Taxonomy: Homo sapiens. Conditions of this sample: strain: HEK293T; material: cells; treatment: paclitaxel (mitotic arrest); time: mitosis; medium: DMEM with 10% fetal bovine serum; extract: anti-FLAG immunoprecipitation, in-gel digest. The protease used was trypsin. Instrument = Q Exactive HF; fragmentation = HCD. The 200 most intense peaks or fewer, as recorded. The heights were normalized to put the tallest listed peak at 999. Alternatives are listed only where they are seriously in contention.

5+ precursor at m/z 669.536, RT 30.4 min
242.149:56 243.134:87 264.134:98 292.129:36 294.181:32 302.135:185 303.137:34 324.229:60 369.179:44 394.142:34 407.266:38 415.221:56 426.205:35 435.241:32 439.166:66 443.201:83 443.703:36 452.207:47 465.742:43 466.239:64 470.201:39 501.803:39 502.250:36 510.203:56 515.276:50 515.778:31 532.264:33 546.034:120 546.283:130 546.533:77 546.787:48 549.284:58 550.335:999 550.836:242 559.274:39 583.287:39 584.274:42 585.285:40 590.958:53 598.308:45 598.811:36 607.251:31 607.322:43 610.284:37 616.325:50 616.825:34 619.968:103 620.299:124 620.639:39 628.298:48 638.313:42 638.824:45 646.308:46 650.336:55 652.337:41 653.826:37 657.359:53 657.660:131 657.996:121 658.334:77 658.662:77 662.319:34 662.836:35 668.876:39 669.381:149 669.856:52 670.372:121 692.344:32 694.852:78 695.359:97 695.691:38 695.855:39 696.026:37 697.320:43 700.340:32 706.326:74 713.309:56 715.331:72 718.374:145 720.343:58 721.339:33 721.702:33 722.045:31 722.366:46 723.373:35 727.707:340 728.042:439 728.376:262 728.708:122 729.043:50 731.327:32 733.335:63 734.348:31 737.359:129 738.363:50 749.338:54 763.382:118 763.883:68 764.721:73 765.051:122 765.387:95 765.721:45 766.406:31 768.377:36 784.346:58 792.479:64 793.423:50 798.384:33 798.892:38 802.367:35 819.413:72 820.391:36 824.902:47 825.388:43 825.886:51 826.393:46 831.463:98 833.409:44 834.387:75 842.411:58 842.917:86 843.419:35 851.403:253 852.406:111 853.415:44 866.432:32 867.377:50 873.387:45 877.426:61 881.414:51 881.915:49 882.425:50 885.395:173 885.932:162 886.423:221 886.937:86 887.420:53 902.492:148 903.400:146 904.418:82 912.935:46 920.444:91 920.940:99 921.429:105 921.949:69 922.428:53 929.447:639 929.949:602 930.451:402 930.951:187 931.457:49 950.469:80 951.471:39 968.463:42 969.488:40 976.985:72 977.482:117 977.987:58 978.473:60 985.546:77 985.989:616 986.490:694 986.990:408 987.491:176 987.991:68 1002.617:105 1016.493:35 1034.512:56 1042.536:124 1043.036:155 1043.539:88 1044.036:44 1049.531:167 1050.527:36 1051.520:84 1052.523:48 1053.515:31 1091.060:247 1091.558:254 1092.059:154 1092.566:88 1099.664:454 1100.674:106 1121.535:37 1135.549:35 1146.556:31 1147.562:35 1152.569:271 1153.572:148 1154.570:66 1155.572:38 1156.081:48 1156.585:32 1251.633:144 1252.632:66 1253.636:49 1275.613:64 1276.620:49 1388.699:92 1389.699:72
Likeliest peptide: TAELSGSSSTLEPIISSSAHHVTTVNSTNC[Carbamidomethyl]KK
Assignment confidence: almost certain, 99%
Formula: C138H231N41O53S | Theoretical neutral mass: 3342.6362 Da | Intensity explained: 61% | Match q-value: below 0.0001 | From protein: Nuclear pore complex protein Nup153 (NUP153, P49790) | Protein positions: 556-587 | Species: Homo sapiens
Peak annotations:
986.490	y18²⁺ iso1
929.447	y17²⁺
985.989	y18²⁺
929.949	y17²⁺ iso1
728.042	y20³⁺ iso1
986.990	y18²⁺ iso2
930.451	y17²⁺ iso2
727.707	y20³⁺
1152.569	y10
728.376	y20³⁺ iso2
1091.558	y20²⁺ iso1
851.403	y7
1091.060	y20²⁺
930.951	y17²⁺ iso3
302.135	b3
987.491	y18²⁺ iso3
885.932	y16²⁺
1043.036	y19²⁺ iso1
1092.059	y20²⁺ iso2
1153.572	y10 iso1
903.400	b10-H2O
1251.633	y11
657.660	y18³⁺
737.359	y6
1042.536	y19²⁺
620.299	y17³⁺ iso1
765.051	b23³⁺
728.708	y20³⁺ iso3
657.996	y18³⁺ iso1
763.382	y13²⁺
977.482	y18-NH3²⁺
852.406	y7 iso1
921.429	b10
619.968	y17³⁺
920.940	y17-H2O²⁺ iso1
695.359	y19³⁺
765.387	b23³⁺ iso1
1388.699	y12
920.444	y17-H2O²⁺
1092.566	y20²⁺ iso3
1043.539	y19²⁺ iso2
243.134	internal EL
842.917	y15²⁺ iso1
1051.520	y9
950.469	y8
694.852	y12²⁺
658.334	y18³⁺ iso2
834.387	y7-NH3
1389.699	y12 iso1
976.985	y18-H2O²⁺
715.331	b8-H2O
763.883	y13²⁺ iso1
1154.570	y10 iso2
1252.632	y11 iso1
733.335	b8
877.426	y16-NH3²⁺
978.473	b20²⁺
324.229	internal PII
720.343	y6-NH3
842.411	y15²⁺
977.987	y18-NH3²⁺ iso1
549.284	y4
1034.512	b11
415.221	b4
650.336	y5
922.428	b10 iso1
590.958	y16³⁺
738.363	y6 iso1
1253.636	y11 iso2
628.298	b7-H2O
1052.523	y9 iso1
646.308	b7
765.721	b23³⁺ iso2
853.415	y7 iso2
369.179	y6²⁺
833.409	y7-H2O
1044.036	y19²⁺ iso3
969.488	b20-H2O²⁺
620.639	y17³⁺ iso2
951.471	y8 iso1
559.274	b6
1155.572	y10 iso3
695.691	y19³⁺ iso1
798.892	y14²⁺
696.026	y19³⁺ iso2
502.250	b5
843.419	y15²⁺ iso2
1016.493	b11-H2O
1135.549	y10-NH3
426.205	y7²⁺
802.367	b9-H2O
303.137	b3 iso1
532.264	y4-NH3
435.241	y3
1146.556	y21-H2O²⁺